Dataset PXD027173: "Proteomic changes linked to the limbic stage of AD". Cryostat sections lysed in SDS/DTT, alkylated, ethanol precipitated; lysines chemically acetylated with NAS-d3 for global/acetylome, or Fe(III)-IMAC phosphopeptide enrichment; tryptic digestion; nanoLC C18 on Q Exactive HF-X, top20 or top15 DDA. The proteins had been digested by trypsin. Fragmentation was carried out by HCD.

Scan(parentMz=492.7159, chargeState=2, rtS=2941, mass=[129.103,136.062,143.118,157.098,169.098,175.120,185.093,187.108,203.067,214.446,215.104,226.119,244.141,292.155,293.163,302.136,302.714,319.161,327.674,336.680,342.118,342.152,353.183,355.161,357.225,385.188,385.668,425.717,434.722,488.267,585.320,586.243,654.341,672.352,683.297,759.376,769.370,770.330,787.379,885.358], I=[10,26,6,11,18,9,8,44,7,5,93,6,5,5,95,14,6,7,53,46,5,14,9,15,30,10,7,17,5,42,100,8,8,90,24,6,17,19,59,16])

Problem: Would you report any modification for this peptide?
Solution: Yes, the following: phosphorylation on S7.

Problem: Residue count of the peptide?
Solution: The peptide has 8 residues.

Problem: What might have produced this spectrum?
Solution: VDSPMLS[+79.9663]R [confident]

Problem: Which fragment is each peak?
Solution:
- y5-H3PO4, 585.320
- y5-H3PO4++, 293.163
- b2, 215.104
- y6-H3PO4, 672.352
- y7-H3PO4, 787.379
- y6-H3PO4++, 336.680
- a2, 187.108
- y4-H3PO4, 488.267
- y3-H3PO4, 357.225
- y5, 683.297
- y6, 770.330
- y7, 885.358
- b3, 302.136
- y5++, 342.152
- int SP-CO, 157.098
- y1, 175.120
- int SP, 185.093
- y4, 586.243
- int DS, 203.067
- y6++, 385.668
- y2-H3PO4, 244.141
- y2, 342.118

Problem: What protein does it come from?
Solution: Serine/threonine-protein kinase BRSK1 (BRSK1, Q8TDC3), residues 382 to 389.

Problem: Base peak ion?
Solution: The peak at m/z 585.320 comes from y5-H3PO4, that is, the last 5 residues (PMLSR), charge 1+ after loss of phosphoric acid.